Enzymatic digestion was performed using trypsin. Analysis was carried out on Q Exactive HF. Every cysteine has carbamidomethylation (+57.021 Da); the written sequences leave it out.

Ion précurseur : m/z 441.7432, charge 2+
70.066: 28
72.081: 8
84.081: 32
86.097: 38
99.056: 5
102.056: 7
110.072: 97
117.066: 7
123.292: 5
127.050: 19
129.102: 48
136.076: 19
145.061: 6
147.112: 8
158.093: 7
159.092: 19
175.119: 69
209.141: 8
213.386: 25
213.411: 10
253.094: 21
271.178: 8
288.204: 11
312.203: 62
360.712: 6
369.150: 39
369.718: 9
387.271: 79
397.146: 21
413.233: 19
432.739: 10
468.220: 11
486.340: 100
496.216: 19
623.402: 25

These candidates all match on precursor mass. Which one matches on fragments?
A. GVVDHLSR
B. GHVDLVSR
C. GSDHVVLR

C, sequence GSDHVVLR.

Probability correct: 99%
Ions assigned: 72.081 imm V; 86.097 imm L/I; 110.072 imm H; 117.066 a2; 127.050 b2-H2O; 145.061 b2; 158.093 y1-NH3; 175.119 y1; 253.094 int DH; 271.178 y2-NH3; 288.204 y2; 312.203 y5²⁺; 360.712 y6-H2O²⁺; 369.150 a4; 369.718 y6²⁺; 387.271 y3; 397.146 b4; 413.233 y7²⁺; 432.739 precursor-H2O²⁺; 468.220 a5; 486.340 y4; 496.216 b5; 623.402 y5